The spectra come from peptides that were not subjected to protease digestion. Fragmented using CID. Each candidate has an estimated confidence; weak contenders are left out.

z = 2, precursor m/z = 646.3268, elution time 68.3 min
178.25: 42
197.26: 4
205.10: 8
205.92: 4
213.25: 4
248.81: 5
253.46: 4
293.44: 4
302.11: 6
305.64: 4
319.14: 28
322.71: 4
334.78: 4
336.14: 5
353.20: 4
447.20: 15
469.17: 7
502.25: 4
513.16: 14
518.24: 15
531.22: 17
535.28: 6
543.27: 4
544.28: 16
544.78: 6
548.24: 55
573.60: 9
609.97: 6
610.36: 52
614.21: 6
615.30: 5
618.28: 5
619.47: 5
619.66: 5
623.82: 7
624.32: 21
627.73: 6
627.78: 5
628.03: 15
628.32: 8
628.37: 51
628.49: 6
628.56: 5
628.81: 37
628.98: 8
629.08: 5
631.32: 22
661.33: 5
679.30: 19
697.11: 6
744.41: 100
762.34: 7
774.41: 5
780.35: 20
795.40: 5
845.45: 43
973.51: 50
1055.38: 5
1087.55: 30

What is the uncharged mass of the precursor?
In daltons, 1290.639, from (m/z − 1.00728) × 2.

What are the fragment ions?
205.10 = y(1) +W | 319.14 = y(2) +N | 447.20 = y(3) +Q | 548.24 = y(4) +T | 661.33 = y(5) +L | 774.41 = y(6) +L | 518.24 = b(4) | 631.32 = b(5) +L | 744.41 = b(6) +L | 845.45 = b(7) +T | 973.51 = b(8) +Q | 1087.55 = b(9) +N | 544.28 = b(9)++ | 302.11 = y(2)-NH3 | 531.22 = y(4)-NH3 | 535.28 = b(9)-H2O++

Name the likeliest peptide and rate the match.
RTMELLTQNW (near certain)

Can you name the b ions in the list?
b4, b5, b6, b7, b8 and b9.

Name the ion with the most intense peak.
m/z: 744.41 | Ion: b(6) | Description: the first 6 residues (RTMELL), charge 1+